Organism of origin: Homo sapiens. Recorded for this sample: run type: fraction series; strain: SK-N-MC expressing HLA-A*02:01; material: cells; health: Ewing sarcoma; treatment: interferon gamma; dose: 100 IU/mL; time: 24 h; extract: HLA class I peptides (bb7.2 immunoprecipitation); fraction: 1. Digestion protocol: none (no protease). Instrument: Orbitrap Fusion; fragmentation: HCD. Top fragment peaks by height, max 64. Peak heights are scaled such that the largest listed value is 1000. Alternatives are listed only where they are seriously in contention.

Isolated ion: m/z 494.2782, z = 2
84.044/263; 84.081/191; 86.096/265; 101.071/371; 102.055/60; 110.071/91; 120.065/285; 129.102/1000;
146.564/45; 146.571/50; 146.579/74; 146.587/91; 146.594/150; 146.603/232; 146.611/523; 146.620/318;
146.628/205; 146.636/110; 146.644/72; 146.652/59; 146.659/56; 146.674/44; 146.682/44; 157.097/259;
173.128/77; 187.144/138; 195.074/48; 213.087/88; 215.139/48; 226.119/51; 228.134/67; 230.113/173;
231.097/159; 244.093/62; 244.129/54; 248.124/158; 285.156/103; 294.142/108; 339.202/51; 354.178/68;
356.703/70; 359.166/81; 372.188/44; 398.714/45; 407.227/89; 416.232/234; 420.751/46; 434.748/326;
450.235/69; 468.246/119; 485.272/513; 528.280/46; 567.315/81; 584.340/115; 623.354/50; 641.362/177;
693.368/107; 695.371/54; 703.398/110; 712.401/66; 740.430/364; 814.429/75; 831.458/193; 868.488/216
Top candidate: GVQDKLVQT (prob. 99%)
Mods: none
Formula: C42H74N12O15
Monoisotopic mass: 986.5397 Da
Precursor mass error: +2.2 ppm
Explained intensity: 62%
Bond coverage: 6 of 8
Residues whose order the peaks leave open: G1-V2, D4-K5
Peak labels: [(129.102, "a2"), (485.272, "precursor-H2O(2+)"), (101.071, "Imm-Q"), (740.430, "b7"), (434.748, "b8(2+)"), (120.065, "y1"), (86.096, "Imm-L/I"), (84.044, "Imm-Q-NH3"), (157.097, "b2"), (416.232, "y7(2+)"), (868.488, "b8"), (831.458, "y7"), (84.081, "Imm-K-NH3"), (641.362, "b6"), (230.113, "y2-H2O"), (231.097, "y2-NH3"), (248.124, "y2"), (703.398, "y6"), (285.156, "b3"), (407.227, "y7-H2O(2+)"), (814.429, "y7-NH3"), (228.134, "VQ internal"), (244.093, "QD internal"), (102.055, "y1-H2O"), (244.129, "DK internal"), (623.354, "b6-H2O"), (528.280, "b5"), (372.188, "QDK internal")]